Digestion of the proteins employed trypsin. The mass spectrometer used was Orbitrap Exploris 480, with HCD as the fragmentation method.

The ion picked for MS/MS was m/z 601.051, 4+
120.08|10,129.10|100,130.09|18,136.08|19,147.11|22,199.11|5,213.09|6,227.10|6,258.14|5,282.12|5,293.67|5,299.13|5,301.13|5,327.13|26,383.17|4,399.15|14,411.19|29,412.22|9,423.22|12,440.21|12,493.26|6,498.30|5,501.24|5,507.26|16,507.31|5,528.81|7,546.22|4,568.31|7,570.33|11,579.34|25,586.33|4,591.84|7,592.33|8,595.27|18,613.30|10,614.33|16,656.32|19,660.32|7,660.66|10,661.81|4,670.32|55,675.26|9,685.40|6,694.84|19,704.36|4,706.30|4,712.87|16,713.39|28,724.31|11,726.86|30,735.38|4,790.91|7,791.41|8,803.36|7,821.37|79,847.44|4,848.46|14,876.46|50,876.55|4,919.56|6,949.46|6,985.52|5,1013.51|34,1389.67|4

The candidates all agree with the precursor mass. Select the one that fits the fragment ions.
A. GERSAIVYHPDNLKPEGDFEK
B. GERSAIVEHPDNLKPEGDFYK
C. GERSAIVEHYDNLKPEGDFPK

A
Match counts for b and y ions: 19 for A, 4 for B and 4 for C.

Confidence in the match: very strong, 99%
Fragment annotation: y1 = 147.11, y3 = 423.22, y5 = 595.27, y6 = 724.31, y7 = 821.37, y7^2 = 411.19, y8 = 949.46, y12^2 = 694.84, b5 = 501.24, b6 = 614.33, b7 = 713.39, b8 = 876.46, b9 = 1013.51, b9^2 = 507.26, b11^2 = 613.30, b12^2 = 670.32, b13^2 = 726.86, b14^2 = 790.91, b18^3 = 660.32, y1-H2O = 129.10, y1-NH3 = 130.09, y2-H2O = 258.14, y6-H2O = 706.30, y7-H2O = 803.36, b12-NH3^2 = 661.81, a6 = 586.33, a7 = 685.40, a8 = 848.46, a9 = 985.52, internal-PE-CO = 199.11, internal-PD = 213.09, internal-PE = 227.10, internal-YH = 301.13, internal-PDN = 327.13, internal-PEGD = 399.15, internal-KPEG = 412.22, internal-PDNL = 440.21, internal-PEGDF = 546.22, internal-PDNLK = 568.31, internal-PEGDFE = 675.26, imm. F = 120.08, imm. Y = 136.08, b18^3 13C = 660.66, b14^2 13C = 791.41